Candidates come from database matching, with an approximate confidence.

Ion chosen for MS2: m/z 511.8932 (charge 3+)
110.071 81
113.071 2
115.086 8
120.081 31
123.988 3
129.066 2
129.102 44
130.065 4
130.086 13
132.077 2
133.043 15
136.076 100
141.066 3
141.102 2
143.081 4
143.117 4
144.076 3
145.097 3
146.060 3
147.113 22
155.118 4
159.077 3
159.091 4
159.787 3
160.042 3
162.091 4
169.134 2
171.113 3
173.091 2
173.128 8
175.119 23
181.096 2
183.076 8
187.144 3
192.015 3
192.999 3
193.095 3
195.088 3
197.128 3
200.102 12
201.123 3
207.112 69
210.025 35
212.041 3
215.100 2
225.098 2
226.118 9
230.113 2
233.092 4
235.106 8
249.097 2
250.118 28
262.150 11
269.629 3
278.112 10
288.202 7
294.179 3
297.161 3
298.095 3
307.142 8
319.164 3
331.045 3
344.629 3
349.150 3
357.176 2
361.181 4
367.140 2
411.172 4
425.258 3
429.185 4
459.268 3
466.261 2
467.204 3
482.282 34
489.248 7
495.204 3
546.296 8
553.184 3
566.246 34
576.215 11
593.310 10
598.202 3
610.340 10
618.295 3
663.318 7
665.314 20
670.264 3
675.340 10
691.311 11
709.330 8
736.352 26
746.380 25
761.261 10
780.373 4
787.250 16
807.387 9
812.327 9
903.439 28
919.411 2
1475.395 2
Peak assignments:
175.119: y1 +R
288.202: y2 +I
425.258: y3 +H
482.282: y4 +G
610.340: y5 +Q
598.202: b5
761.261: b6 +Y
593.310: y5-NH3
297.161: y5-NH3++
349.150: int(YQG)
110.071: immonium H
133.043: immonium C(cam)
136.076: immonium Y
Assignment: GGEH[+57.0215]C[+57.0215]YYQGHIR
Conf.: 45%
Other candidates: GGE[+57.0215]HC[+57.0215]YYQGHIR, 15%; [+57.0215]-GGEHC[+57.0215]YYQGHIR, 10%; something else, 30%
Measured neutral mass: 1532.658 Da

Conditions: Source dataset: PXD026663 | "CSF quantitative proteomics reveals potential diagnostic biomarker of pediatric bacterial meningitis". Material from Homo sapiens was analysed. Conditions of this sample: material: cerebrospinal fluid. Enzymatic digestion was performed using trypsin. Spectra from Q Exactive. The software merged each recognised isotope cluster into one peak at charge 1.